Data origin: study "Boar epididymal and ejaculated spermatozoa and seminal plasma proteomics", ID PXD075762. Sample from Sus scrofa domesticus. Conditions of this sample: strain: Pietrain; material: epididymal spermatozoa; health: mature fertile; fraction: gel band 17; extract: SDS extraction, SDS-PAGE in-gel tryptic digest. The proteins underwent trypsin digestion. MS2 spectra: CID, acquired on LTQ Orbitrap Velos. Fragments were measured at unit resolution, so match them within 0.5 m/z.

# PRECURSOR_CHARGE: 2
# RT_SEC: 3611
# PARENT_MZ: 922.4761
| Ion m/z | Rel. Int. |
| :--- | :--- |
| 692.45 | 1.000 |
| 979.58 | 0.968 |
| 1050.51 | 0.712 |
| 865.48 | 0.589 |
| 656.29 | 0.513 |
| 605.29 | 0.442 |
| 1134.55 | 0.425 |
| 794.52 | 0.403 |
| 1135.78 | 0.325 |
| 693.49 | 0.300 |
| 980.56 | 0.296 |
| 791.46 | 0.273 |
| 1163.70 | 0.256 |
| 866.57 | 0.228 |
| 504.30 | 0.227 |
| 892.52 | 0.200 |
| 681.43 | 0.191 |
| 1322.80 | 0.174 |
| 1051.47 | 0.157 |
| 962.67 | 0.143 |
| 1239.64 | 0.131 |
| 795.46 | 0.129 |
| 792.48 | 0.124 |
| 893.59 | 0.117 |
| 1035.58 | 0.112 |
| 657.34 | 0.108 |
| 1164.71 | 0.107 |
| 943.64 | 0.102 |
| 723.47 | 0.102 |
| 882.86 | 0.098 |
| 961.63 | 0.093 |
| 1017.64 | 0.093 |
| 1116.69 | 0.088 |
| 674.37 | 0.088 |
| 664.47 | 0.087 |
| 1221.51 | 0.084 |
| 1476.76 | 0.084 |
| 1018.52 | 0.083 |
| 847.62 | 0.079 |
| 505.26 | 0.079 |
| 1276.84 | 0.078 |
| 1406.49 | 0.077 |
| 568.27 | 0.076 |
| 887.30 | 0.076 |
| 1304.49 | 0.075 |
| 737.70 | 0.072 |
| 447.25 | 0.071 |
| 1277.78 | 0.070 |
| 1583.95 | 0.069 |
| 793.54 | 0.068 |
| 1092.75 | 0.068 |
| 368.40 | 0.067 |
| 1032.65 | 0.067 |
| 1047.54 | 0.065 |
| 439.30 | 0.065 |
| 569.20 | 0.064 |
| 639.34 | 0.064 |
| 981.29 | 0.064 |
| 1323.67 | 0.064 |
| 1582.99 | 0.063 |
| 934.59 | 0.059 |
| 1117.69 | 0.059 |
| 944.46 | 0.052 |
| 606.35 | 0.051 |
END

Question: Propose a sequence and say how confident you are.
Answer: AGPAAAELLASTVSTGGQSR (confidence 99%)

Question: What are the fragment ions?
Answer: 447.25 is y(4) | 504.30 is y(5) | 605.29 is y(6) | 692.45 is y(7) | 791.46 is y(8) | 892.52 is y(9) | 979.58 is y(10) | 1050.51 is y(11) | 1163.70 is y(12) | 1276.84 is y(13) | 1476.76 is y(15) | 887.30 is y(19)++ | 368.40 is b(5) | 439.30 is b(6) | 568.27 is b(7) | 681.43 is b(8) | 794.52 is b(9) | 865.48 is b(10) | 1239.64 is b(14) | 1582.99 is b(18) | 674.37 is y(7)-H2O | 1032.65 is y(11)-H2O | 847.62 is b(10)-H2O | 934.59 is b(11)-H2O | 1035.58 is b(12)-H2O | 1322.80 is b(15)-H2O | 505.26 is y(5) M+1 | 606.35 is y(6) M+1 | 693.49 is y(7) M+1 | 792.48 is y(8) M+1 | 795.46 is b(9) M+1 | 866.57 is b(10) M+1 | 893.59 is y(9) M+1 | 980.56 is y(10) M+1 | 1051.47 is y(11) M+1 | 1164.71 is y(12) M+1 | 1277.78 is y(13) M+1 | 1323.67 is b(15)-H2O M+1 | 1583.95 is b(18) M+1

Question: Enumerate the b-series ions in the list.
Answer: b5, b6, b7, b8, b9, b10, b14 and b18.